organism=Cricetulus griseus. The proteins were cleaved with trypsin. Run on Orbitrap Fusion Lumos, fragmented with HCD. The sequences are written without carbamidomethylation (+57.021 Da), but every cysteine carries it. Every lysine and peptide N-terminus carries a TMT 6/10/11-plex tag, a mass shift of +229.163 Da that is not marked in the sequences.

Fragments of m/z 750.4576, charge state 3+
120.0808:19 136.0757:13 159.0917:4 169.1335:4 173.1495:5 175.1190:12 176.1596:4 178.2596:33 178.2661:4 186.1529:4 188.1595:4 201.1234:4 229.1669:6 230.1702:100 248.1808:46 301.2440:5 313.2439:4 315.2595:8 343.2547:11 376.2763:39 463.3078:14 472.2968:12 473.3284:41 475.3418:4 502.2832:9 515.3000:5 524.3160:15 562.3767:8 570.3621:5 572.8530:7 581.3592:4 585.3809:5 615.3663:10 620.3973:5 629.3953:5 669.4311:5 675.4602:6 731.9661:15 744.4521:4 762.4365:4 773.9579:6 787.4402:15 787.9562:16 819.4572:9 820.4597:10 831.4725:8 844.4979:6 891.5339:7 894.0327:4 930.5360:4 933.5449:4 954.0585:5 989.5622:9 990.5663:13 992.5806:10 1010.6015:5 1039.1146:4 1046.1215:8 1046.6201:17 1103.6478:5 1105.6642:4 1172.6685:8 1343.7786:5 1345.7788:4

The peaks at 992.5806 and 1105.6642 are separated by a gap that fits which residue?
Peak-to-peak difference 113.0836; matches leucine or isoleucine (L/I), residue mass 113.0841.

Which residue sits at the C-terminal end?
Lysine, K.

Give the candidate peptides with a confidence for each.
IEISDKITSELVSK
ID confidence: very high
Other contenders: n/a

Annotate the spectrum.
- 230.1702: whole tag
- 376.2763: y1
- 787.9562: b10²⁺
- 787.4402: b5
- 731.9661: y9²⁺
- 463.3078: y2
- 472.2968: b2
- 343.2547: b1
- 992.5806: y7
- 315.2595: a1
- 562.3767: y3
- 891.5339: y6
- 572.8530: b6²⁺
- 844.4979: b11²⁺
- 675.4602: y4
- 954.0585: y13²⁺
- 629.3953: b7²⁺
- 585.3809: b3
- 744.4521: prec-H2O³⁺
- 1105.6642: y8
- 894.0327: b12²⁺

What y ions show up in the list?
y1, y2, y3, y4, y6, y7, y8, y9 and y13.

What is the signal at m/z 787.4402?
The annotation at m/z 787.4402 is b5, which stands for the first 5 residues (IEISD), charge 1+.

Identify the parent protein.
Cytoskeleton-associated protein 5 (Ckap5, A0A8C2M2M6), residues 855 to 868 (not unique: other genes encoding it, 1).

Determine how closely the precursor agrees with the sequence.
theoretical_mz=750.4572; error=+0.5 ppm.